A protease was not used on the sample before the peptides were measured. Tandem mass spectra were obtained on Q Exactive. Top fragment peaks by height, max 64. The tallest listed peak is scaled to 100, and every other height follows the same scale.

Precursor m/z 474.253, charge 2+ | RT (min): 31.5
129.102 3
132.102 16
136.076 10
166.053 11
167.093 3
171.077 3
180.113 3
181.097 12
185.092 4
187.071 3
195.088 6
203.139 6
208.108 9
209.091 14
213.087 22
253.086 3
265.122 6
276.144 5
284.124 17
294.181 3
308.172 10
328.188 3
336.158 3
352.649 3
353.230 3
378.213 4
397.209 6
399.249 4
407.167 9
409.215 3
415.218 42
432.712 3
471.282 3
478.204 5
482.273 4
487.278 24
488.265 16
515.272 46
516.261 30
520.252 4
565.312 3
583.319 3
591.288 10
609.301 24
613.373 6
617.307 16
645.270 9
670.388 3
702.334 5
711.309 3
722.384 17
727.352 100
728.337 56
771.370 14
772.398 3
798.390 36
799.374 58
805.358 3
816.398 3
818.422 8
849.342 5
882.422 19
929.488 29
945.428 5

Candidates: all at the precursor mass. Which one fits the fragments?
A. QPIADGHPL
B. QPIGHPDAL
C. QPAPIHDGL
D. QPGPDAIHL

Answer: B

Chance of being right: 0.99
Peak annotations: 132.102 (y1), 203.139 (y2), 415.218 (y4), 609.301 (y6), 722.384 (y7), 816.398 (b8), 397.209 (y4-H2O), 591.288 (y6-H2O), 208.108 (b2-H2O), 209.091 (b2-NH3), 378.213 (b4-H2O), 515.272 (b5-H2O), 516.261 (b5-NH3), 727.352 (b7-H2O), 728.337 (b7-NH3), 798.390 (b8-H2O), 799.374 (b8-NH3), 167.093 (int GH-CO), 185.092 (int PD-CO), 187.071 (int DA), 195.088 (int GH), 213.087 (int PD), 284.124 (int PDA), 308.172 (int IGH), 407.167 (int GHPD), 617.307 (int PIGHPD)